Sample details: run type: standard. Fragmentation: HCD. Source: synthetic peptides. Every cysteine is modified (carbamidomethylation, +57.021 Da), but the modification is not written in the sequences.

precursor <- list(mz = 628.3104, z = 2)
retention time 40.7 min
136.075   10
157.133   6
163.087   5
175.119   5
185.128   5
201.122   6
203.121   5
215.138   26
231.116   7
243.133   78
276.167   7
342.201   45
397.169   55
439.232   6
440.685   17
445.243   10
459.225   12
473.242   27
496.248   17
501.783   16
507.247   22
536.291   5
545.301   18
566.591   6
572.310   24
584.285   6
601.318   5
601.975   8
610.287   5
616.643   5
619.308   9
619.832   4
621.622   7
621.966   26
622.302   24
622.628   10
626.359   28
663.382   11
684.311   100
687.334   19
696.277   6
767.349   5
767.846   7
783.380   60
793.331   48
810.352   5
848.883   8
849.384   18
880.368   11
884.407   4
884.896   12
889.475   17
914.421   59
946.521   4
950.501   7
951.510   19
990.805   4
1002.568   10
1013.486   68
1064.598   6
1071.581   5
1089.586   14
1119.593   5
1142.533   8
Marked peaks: 175.119 (y1) | 276.167 (y2) | 439.232 (y3) | 496.248 (y4) | 684.311 (y6) | 783.380 (y7) | 914.421 (y8) | 1013.486 (y9) | 507.247 (y9^2) | 1142.533 (y10) | 243.133 (b2) | 342.201 (b3) | 473.242 (b4) | 572.310 (b5) | 215.138 (a2) | 445.243 (a4) | 619.308 (p-H2O^2) | 203.121 (internal VM-CO) | 231.116 (internal VM) | 459.225 (internal EVMV) | 136.075 (imm. Y)
Sequence: IEVMVGMGYTR (almost certain)
Modifications: none
Formula: C54H90N14O16S2
Theoretical neutral mass: 1254.6101 Da
Precursor error: -3.0 ppm
Cleavages seen: 9 of 10